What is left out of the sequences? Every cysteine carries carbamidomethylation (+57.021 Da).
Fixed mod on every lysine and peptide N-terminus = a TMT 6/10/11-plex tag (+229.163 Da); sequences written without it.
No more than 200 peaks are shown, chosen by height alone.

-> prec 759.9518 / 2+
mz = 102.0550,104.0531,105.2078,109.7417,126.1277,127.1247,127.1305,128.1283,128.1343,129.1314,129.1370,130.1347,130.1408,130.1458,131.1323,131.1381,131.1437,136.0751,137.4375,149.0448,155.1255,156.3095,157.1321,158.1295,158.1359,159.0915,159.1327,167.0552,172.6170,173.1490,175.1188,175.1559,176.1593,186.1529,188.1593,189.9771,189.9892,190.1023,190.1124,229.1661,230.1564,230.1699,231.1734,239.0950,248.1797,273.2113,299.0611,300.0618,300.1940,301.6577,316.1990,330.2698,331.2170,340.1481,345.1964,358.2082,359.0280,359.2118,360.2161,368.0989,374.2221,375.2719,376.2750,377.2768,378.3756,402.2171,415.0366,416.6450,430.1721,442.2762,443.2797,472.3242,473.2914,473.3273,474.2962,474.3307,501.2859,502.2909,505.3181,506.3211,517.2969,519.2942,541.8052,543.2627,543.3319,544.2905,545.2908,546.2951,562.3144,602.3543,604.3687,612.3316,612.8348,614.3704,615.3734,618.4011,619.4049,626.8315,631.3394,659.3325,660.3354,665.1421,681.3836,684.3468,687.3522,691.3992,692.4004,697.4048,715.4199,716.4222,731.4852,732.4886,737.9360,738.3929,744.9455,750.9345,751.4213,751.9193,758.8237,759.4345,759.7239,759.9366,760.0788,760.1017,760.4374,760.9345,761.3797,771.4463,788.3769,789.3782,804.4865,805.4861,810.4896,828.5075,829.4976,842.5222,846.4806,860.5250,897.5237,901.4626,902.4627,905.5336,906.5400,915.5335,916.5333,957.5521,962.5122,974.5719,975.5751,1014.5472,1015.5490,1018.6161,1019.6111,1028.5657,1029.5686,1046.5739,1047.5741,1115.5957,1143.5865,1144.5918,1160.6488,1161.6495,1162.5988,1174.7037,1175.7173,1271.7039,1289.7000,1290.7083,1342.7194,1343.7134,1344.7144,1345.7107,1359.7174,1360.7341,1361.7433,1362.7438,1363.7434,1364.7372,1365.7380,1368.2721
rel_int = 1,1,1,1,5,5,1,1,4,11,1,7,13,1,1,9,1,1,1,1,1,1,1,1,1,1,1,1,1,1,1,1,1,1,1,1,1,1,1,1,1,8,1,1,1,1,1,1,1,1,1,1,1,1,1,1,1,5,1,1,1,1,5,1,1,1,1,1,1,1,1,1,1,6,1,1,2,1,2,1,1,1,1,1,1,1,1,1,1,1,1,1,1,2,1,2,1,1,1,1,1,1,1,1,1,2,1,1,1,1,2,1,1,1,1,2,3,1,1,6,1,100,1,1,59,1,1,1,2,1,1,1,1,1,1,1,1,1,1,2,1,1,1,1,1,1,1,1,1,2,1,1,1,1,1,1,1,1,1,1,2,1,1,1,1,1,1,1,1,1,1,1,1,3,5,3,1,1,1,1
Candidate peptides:
* DGVLTLSMPK | 0.99
Modifications: only the fixed ones
Precursor mass error: -0.2 ppm
Intensity explained: 30%
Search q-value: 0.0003
Source protein: Hsp20/alpha crystallin family protein (DQK91_00595, A0A6P1ZPM8)
Location: 128-137
Neutral mass: 1517.889 Da
Order taken from the database: none
Ions assigned: 104.0531 imm(M) | 126.1277 tag reporter | 127.1247 tag reporter | 127.1305 tag reporter | 128.1283 tag reporter | 128.1343 tag reporter | 129.1314 tag reporter | 129.1370 tag reporter | 130.1347 tag reporter | 130.1408 tag reporter | 130.1458 tag reporter | 131.1323 tag reporter | 131.1381 tag reporter | 131.1437 tag reporter | 230.1699 tag ion | 231.1734 tag ion M+1 | 345.1964 b1 | 374.2221 a2 | 376.2750 y1 | 377.2768 y1 M+1 | 402.2171 b2 | 473.2914 a3 | 473.3273 y2 | 474.2962 a3 M+1 | 474.3307 y2 M+1 | 501.2859 b3 | 502.2909 b3 M+1 | 604.3687 y3 | 614.3704 b4 | 615.3734 b4 M+1 | 691.3992 y4 | 692.4004 y4 M+1 | 697.4048 b5-H2O | 715.4199 b5 | 716.4222 b5 M+1 | 804.4865 y5 | 805.4861 y5 M+1 | 810.4896 b6-H2O | 828.5075 b6 | 897.5237 b7-H2O | 905.5336 y6 | 906.5400 y6 M+1 | 915.5335 b7 | 916.5333 b7 M+1 | 1018.6161 y7 | 1019.6111 y7 M+1 | 1028.5657 b8-H2O | 1029.5686 b8-H2O M+1 | 1046.5739 b8 | 1047.5741 b8 M+1 | 1174.7037 y9 | 1175.7173 y9 M+1

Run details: The material is from Oceanidesulfovibrio marinus. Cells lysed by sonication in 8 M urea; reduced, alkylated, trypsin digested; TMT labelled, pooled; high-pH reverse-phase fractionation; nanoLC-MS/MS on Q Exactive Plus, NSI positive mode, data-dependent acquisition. Experimental condition: run type: fraction series; strain: CS1; material: cells. Cleaved with trypsin. The instrument was Q Exactive Plus, and the fragmentation method was HCD.